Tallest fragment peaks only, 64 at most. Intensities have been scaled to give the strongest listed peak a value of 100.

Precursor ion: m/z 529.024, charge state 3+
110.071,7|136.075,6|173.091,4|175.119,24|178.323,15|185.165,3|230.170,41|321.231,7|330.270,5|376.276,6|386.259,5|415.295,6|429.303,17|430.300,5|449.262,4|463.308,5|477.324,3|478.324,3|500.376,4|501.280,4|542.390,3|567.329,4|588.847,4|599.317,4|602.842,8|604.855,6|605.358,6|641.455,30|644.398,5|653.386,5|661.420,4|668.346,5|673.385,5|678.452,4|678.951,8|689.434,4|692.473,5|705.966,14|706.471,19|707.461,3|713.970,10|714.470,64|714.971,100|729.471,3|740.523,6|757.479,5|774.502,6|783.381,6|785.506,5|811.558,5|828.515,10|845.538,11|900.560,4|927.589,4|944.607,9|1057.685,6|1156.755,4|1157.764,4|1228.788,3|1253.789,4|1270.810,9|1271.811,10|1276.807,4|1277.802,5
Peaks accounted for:
| m/z | ion |
|---|---|
| 175.12 | y1 |
| 230.17 | tag ion |
| 321.23 | b4 2+ |
| 330.27 | a1 |
| 386.26 | y8 3+ |
| 429.30 | b2 |
| 500.38 | a3 |
| 641.46 | b4 |
| 644.40 | y3-NH3 |
| 661.42 | y3 |
| 740.52 | b5 |
| 757.48 | y4-NH3 |
| 774.50 | y4 |
| 811.56 | b6 |
| 828.52 | y5-NH3 |
| 845.54 | y5 |
| 927.59 | y6-NH3 |
| 944.61 | y6 |
| 1057.69 | y7 |
| 1156.76 | y8 |
| 1157.76 | y8 13C |
Candidate: (+229.16)-KAVLVALK(+229.16)ER
Match probability: 0.80
Other contenders: K(+229.16)AVLVALK(+229.16)ER (0.15)
From protein: Valine--tRNA ligase (VARS1, P26640) | Position in protein: 638-647 | Species: Homo sapiens

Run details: Sample source (organism): Homo sapiens. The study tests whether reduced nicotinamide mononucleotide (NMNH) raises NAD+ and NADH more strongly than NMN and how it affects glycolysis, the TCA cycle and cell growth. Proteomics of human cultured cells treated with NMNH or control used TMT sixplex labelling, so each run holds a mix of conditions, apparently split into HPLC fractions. Recorded for this sample: material: cultured cells. The protease here was trypsin. Fragmentation by HCD; spectra measured on Orbitrap Fusion Lumos.